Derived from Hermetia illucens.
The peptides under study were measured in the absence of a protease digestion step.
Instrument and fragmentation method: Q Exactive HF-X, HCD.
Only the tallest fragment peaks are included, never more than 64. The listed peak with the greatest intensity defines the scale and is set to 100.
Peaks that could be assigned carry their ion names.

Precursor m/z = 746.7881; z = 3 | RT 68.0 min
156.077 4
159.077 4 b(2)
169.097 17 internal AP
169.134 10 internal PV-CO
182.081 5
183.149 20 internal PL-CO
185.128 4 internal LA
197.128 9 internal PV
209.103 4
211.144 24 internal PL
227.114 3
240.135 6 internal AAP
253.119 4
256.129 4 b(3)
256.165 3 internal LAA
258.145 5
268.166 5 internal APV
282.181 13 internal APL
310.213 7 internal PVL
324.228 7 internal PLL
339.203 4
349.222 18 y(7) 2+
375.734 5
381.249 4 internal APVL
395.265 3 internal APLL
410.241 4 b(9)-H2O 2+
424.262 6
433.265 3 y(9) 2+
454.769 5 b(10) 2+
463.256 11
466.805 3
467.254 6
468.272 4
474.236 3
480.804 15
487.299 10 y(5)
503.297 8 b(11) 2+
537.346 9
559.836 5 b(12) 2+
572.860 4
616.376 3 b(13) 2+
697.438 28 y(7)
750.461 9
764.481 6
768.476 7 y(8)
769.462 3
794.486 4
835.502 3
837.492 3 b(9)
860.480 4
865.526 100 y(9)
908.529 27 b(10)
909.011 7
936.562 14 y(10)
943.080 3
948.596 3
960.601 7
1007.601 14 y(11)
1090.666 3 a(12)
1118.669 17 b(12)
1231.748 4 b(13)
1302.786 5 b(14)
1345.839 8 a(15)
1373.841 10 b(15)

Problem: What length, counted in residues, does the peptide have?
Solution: Peptide length = 24 residues.

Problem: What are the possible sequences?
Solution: SAPVLAARAAPLLAAPAPIVAARA - very high

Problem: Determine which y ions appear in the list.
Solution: y5, y7, y8, y9, y10 and y11.